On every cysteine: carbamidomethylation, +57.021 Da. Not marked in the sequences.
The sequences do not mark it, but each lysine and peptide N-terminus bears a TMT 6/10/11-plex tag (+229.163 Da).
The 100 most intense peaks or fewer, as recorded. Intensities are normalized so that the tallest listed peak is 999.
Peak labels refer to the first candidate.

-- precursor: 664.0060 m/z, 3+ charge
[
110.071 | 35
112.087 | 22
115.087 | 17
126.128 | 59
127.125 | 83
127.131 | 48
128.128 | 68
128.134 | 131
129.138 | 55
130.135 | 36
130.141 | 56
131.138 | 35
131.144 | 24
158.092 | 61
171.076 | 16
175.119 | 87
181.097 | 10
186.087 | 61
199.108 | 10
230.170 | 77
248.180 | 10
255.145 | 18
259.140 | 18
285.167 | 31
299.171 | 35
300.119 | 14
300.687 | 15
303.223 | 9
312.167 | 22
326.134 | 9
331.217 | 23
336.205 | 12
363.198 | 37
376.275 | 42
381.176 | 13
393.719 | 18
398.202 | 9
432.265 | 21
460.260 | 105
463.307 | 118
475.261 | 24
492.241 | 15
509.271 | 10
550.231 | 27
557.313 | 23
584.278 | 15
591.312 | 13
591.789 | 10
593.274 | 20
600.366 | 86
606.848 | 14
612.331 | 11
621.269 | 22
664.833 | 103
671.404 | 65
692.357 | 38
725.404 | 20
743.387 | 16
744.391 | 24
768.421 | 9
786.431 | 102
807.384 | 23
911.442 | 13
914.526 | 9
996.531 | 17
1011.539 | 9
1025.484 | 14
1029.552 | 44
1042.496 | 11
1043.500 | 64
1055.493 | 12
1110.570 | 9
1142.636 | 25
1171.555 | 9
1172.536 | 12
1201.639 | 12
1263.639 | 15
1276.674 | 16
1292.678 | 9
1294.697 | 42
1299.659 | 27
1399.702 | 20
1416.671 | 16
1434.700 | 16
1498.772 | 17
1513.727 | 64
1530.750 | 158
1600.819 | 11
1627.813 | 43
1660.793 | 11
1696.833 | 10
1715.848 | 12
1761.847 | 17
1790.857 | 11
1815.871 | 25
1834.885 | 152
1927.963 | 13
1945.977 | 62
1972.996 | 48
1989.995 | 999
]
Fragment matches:
175.119: y1 +R
363.198: y3 +ST
492.241: y4 +E
591.312: y5 +V
692.357: y6 +T
807.384: y7 +D
1530.750: y14
331.217: b1 +T
460.260: b2 +E
557.313: b3 +P
725.404: b5 +PA
1399.702: b11
1498.772: b12 +V
1627.813: b13 +E
158.092: y1-NH3
259.140: y2-NH3
1416.671: y13-NH3
1513.727: y14-NH3
1696.833: b14-H2O
303.223: a1
432.265: a2
1989.995: parent
112.087: R-NH3 immonium
230.170: cleaved tag
126.128: reporter
127.125: reporter
127.131: reporter
128.128: reporter
128.134: reporter
129.138: reporter
130.135: reporter
130.141: reporter
131.138: reporter
131.144: reporter
Likeliest peptide: TEPPASTNRDTVESTR (0.99)
Mods: only the fixed ones | Theoretical neutral mass: 1988.9966 Da | Matched intensity: 58% | Bond coverage: 10 of 15 | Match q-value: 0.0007 | Protein's organism: Homo sapiens | Residues whose order the peaks leave open: P4-A5, S6-R9, S14-T15

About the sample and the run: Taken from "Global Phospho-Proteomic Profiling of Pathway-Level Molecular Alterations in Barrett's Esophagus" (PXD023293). The biological material was derived from Homo sapiens. Conditions of this sample: material: esophageal biopsy; multiplexed: Barrett's esophagus, paired adjacent normal and non-Barrett's control biopsies. Digestion enzyme: trypsin. MS instrument: Q Exactive HF-X. Note that fragments of known charge are reported as if singly charged.